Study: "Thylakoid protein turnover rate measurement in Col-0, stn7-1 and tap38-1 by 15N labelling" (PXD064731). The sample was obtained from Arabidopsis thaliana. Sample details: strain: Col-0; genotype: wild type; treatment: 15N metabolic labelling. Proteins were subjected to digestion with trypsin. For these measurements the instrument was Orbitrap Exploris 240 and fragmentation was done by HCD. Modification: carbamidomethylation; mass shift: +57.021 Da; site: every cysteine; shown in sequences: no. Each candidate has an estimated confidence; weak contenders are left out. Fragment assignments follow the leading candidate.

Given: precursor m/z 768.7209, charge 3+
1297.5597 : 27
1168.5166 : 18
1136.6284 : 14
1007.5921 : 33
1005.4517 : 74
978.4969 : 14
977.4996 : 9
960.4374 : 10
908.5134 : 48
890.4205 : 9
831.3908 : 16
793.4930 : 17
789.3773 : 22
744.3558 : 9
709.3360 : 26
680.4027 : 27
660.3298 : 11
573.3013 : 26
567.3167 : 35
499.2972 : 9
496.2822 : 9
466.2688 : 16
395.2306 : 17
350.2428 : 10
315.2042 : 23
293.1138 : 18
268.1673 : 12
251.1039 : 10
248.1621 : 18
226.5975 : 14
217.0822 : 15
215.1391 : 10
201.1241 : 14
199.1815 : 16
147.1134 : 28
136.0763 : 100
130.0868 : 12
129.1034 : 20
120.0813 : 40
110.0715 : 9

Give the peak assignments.
147.1134 -> y1 +K | 248.1621 -> y2 +T | 395.2306 -> y3 +F | 466.2688 -> y4 +A | 567.3167 -> y5 +T | 680.4027 -> y6 +I | 793.4930 -> y7 +L | 908.5134 -> y8 +D | 1136.6284 -> y10 +EV | 573.3013 -> b5 | 660.3298 -> b6 +S | 789.3773 -> b7 +Q[Deamidated] | 890.4205 -> b8 +T | 1005.4517 -> b9 +D | 1168.5166 -> b10 +Y | 1297.5597 -> b11 +E | 129.1034 -> y1-H2O | 130.0868 -> y1-NH3 | 201.1241 -> internal TV | 215.1391 -> internal IT | 217.0822 -> internal SQ[Deamidated] | 293.1138 -> internal YE | 120.0813 -> imm. F | 136.0763 -> imm. Y

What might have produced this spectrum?
SRETVSQ[Deamidated]TDYEVDLITAFTK
P(correct): 99%

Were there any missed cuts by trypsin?
The count is 1, after R2.

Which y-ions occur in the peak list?
y1, y2, y3, y4, y5, y6, y7, y8 and y10.

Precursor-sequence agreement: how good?
From the calculated m/z, 768.7129, an error of +10.4 ppm follows.